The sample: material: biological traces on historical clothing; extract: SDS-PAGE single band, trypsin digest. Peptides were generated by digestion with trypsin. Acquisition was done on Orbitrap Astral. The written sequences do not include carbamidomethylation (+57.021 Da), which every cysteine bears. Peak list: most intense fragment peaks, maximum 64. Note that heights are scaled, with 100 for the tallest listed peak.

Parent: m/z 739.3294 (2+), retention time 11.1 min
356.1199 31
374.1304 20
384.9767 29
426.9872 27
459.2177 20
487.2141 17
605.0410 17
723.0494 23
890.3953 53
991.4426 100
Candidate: DGSNITGSEQEANR (0.60); alternatively another sequence or form (0.40)
Assigned peaks:
* 356.1199 = b4-H2O
* 374.1304 = b4
* 459.2177 = a5
* 487.2141 = b5
* 890.3953 = y8
* 991.4426 = y9